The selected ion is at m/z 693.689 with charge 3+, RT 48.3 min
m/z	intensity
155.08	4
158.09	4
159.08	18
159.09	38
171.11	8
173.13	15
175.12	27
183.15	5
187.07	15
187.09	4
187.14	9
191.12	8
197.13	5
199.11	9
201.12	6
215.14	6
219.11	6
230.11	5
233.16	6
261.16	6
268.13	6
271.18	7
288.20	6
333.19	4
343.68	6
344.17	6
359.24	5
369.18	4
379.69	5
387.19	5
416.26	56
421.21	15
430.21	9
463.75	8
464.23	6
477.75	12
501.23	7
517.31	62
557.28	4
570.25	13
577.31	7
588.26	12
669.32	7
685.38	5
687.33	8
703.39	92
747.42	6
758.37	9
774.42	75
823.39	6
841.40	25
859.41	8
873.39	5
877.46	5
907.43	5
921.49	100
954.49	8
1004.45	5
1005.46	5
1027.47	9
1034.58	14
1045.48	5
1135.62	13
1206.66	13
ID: GEPTSTNSVATIFAWTGALR
Chance of being right: 99%
Mods: none
Elemental formula: C92H143N25O30
Monoisotopic mass: 2078.0433 Da
Matched intensity: 74%
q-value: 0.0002
From protein: Isocitrate dehydrogenase [NADP] (icd, L7VQD5)
Position in protein: 319-338
Annotation: 158.09 y1-NH3+, 159.08 a2+, 159.09 imm. W, 171.11 internal VA, 175.12 y1+, 187.07 b2+, 187.14 internal TI-CO, 191.12 internal FA-CO, 197.13 internal TI-H2O, 199.11 internal PT, 215.14 internal TI, 219.11 internal FA, 230.11 internal TGA, 233.16 internal IF-CO, 261.16 internal IF, 271.18 y2-NH3+, 288.20 y2+, 343.68 y6-NH3++, 359.24 y3+, 387.19 internal PTST, 416.26 y4+, 501.23 internal PTSTN, 517.31 y5+, 588.26 internal PTSTNS, 685.38 y6-H2O+, 703.39 y6+, 774.42 y7+, 873.39 b9+, 921.49 y8+, 1027.47 b11-H2O+, 1034.58 y9+, 1045.48 b11+, 1135.62 y10+, 1206.66 y11+

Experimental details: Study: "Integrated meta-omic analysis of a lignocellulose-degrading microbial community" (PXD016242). Conditions of this sample: organism: SEM1b microbial consortium (Ruminiclostridium thermocellum, Coprothermobacter proteolyticus, Methanothermobacter thermautotrophicus and others); material: cells from culture; medium: spruce cellulose medium; time: 18 h. The protein sample was treated with trypsin for digestion. Peptides were fragmented with HCD and the spectra were recorded on Q Exactive.